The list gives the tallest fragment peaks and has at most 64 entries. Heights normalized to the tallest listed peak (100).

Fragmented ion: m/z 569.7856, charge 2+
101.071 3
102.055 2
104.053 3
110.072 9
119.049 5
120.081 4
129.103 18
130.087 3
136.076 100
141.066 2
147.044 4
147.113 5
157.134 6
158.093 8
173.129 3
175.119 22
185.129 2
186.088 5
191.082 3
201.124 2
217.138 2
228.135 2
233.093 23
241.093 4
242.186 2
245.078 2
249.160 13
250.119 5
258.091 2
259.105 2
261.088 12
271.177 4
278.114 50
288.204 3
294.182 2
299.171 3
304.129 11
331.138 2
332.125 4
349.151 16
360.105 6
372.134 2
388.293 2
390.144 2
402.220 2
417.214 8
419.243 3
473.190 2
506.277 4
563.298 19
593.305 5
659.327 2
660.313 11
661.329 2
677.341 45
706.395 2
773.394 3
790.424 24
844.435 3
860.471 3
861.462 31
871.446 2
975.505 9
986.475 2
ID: YNALNGSMIR (0.99)
Mods: none
Theoretical neutral mass: 1137.5601 Da
Precursor error: -3.0 ppm
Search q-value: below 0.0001
From protein: Small ribosomal subunit protein mS47 (ehd3, Q1K7A4)
Order not shown by the fragments: none
Marked peaks:
ion	m/z
immonium Y	136.076
b2	278.114
y6	677.341
y8	861.462
y7	790.424
y1	175.119
y5	563.298
b3	349.151
b2-NH3	261.088
y6-NH3	660.313
y9	975.505
y1-NH3	158.093
AL-CO internal	157.134
a2	250.119
NA internal	186.088
y4	506.277
y2-NH3	271.177
b3-NH3	332.125
NGS-H2O internal	241.093
y3	419.243
y2	288.204
NAL internal	299.171
y7-NH3	773.394
immonium M	104.053
y8-NH3	844.435
NGS internal	259.105
y6-H2O	659.327
y3-NH3	402.220
LN internal	228.135
AL internal	185.129
b3-H2O	331.138
NGSM internal	390.144

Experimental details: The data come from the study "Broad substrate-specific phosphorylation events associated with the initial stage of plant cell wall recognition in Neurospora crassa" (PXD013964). This sample is of Neurospora crassa origin. Experimental condition: strain: FGSC 2489; genotype: wild type; medium: Vogel's salts, pre-grown on 2% sucrose; treatment: D-galacturonic acid + L-rhamnose; dose: 1 mM each; time: 2 minute. Enzyme: trypsin. The measurements were made on Q Exactive.